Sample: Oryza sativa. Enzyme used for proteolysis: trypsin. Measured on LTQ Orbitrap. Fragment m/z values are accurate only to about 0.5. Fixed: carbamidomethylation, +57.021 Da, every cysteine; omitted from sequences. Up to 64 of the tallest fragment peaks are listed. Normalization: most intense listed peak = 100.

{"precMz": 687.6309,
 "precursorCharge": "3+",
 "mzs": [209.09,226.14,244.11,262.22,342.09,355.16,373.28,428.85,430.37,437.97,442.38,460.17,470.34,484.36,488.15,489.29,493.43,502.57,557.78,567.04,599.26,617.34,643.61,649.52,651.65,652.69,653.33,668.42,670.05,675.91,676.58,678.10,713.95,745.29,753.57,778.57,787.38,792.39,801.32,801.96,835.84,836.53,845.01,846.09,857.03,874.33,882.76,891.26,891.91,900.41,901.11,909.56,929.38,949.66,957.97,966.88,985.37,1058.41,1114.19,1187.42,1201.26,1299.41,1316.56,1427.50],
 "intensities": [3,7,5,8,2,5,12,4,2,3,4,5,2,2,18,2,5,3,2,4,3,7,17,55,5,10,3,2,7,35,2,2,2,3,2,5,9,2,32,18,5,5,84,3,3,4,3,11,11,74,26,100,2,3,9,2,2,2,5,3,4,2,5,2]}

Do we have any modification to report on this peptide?
Negative.

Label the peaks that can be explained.
262.22 -> y2 +DK; 488.15 -> y4 +PE; 617.34 -> y5 +E; 745.29 -> y6 +K; 874.33 -> y7 +E; 567.04 -> y9++ +EE; 801.32 -> y13++; 845.01 -> y14++ +S; 909.56 -> y15++ +E; 649.52 -> y16+++ +K; 460.17 -> b4; 929.38 -> b8; 1058.41 -> b9 +E; 1187.42 -> b10 +E; 1316.56 -> b11 +E; 787.38 -> b13++ +KE; 900.41 -> b15++ +PE; 957.97 -> b16++ +D; 470.34 -> y4-H2O; 599.26 -> y5-H2O; 792.39 -> y13-H2O++; 643.61 -> y16-H2O+++; 226.14 -> b2-H2O; 355.16 -> b3-H2O; 668.42 -> b6-H2O; 891.26 -> b15-H2O++; 373.28 -> b3 or y6++; 489.29 -> y4 13C

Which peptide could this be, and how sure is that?
DKESPENEEEEKEPEDK (prob. 99%)

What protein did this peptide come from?
Nuclear RNA binding protein A (Os05g0589600, Q6I5E4), residues 229 to 245.